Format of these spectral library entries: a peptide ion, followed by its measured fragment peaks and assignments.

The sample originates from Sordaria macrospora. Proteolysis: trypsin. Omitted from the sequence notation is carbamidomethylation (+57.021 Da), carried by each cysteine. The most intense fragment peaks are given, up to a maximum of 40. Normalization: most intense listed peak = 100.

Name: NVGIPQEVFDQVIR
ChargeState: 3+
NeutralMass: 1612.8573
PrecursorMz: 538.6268
m_z: [115.0845, 120.0811, 127.0868, 141.1022, 143.1181, 169.0970, 175.1191, 186.1236, 198.1241, 214.1185, 219.1489, 226.1184, 262.1193, 263.1032, 271.1404, 288.2033, 338.1342, 355.1610, 356.2295, 384.2237, 387.2724, 391.1618, 454.2303, 490.2280, 498.3030, 515.3300, 609.3342, 615.8264, 630.3574, 702.3922, 721.3489, 738.3795, 777.4242, 815.4803, 876.4932, 987.5288, 1005.5340, 1116.5691, 1133.5852, 1230.6279]
abundance: [6, 27, 4, 6, 3, 5, 14, 38, 3, 28, 2, 23, 3, 2, 23, 6, 3, 38, 7, 14, 9, 3, 9, 4, 8, 34, 4, 3, 39, 3, 4, 9, 100, 4, 32, 3, 30, 3, 5, 2]
ann: [null, "F immonium", null, null, null, null, "y1", "a2", "int(PQ-CO)", "b2", null, "int(PQ)", null, "int(FD)", "b3", "y2", null, "int(PQE)", "a4", "b4", "y3", "int(FDQ)", "int(PQEV)", "int(VFDQ)", "y4-NH3", "y4", "b6", "y10 2+", "y5", null, "b7-NH3", "b7", "y6", null, "y7", "y8-H2O", "y8", "y9-NH3", "y9", null]
Match confidence: high, 99%